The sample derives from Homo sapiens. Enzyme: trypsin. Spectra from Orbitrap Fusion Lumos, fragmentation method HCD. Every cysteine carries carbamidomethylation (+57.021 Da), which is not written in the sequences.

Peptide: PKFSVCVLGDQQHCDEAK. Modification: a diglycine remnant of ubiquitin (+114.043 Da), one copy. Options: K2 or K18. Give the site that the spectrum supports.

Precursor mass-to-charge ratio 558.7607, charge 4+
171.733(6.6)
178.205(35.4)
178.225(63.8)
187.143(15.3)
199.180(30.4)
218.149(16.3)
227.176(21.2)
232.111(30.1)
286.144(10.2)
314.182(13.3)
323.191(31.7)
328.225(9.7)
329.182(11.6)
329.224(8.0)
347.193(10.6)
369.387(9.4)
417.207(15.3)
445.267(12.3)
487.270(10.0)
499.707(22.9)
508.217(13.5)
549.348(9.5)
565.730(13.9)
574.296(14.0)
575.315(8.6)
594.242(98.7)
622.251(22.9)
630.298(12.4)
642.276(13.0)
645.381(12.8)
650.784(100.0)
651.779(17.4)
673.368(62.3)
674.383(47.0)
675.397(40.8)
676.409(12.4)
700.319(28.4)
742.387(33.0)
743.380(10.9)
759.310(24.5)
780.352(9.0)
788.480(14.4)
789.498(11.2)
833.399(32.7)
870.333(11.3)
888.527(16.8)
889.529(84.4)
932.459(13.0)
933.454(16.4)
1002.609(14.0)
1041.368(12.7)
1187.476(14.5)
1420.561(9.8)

Judged by y10^2 at 594.242, y11^2 at 650.784 and b5 at 673.368, the fit is to K2 and not to K18. The modification sits at K2, so the peptide is PK(gg)FSVCVLGDQQHCDEAK.

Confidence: 99%
Peak labels:
| m/z | ion |
|---|---|
| 218.15 | y2 |
| 329.18 | y3-H2O |
| 347.19 | y3 |
| 417.21 | b6^2 |
| 487.27 | b3 |
| 499.71 | y8-NH3^2 |
| 508.22 | y8^2 |
| 565.73 | y9^2 |
| 574.30 | b4 |
| 594.24 | y10^2 |
| 622.25 | y5 |
| 642.28 | y11-NH3^2 |
| 650.78 | y11^2 |
| 673.37 | b5 |
| 700.32 | y12^2 |
| 759.31 | y6 |
| 833.40 | b6 |
| 932.46 | b7 |
| 1187.48 | y10 |